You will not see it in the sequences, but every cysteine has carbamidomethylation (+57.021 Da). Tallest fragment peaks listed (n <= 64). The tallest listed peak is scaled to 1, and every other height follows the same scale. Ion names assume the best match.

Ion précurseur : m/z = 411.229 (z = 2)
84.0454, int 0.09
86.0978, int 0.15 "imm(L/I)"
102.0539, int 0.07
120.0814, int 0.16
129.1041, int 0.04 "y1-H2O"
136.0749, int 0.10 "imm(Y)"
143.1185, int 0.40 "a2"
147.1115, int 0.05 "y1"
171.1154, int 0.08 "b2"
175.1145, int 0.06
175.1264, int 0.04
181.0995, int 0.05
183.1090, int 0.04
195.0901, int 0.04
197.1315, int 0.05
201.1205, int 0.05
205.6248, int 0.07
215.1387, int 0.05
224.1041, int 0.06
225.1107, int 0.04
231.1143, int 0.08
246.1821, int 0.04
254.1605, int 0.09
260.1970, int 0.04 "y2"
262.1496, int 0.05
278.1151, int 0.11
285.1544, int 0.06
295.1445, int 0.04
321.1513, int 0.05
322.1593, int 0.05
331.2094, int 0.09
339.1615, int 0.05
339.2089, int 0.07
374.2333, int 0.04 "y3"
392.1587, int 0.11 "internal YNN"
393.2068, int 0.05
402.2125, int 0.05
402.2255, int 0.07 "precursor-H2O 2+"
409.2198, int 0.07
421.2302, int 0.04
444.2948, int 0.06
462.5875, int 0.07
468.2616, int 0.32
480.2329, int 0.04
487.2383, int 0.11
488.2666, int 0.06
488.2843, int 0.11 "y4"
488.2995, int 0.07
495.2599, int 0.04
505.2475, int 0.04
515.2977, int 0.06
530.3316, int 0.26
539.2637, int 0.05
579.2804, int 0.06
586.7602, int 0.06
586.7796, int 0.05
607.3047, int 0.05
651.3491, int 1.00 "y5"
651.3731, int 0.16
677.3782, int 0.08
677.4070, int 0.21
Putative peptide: GIYNNIK - 0.90
Modifications: none | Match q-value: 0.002 | Source protein: Calcium-transporting ATPase type 2C member 1 (ATP2C1, P98194) | Protein positions: 694-700 | Organism: Homo sapiens | Neutral mass: 820.443 Da

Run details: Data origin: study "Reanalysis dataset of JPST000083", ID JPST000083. Sample organism: Homo sapiens. Deep proteome profiling of a human induced pluripotent stem cell line by single-shot LC-MS/MS on a two-meter monolithic silica C18 capillary column without prefractionation. there are no experimental groups. Sample details: strain: 414C2 induced pluripotent stem cell line; material: cells. Digestion enzyme: trypsin. Spectra from TripleTOF 5600.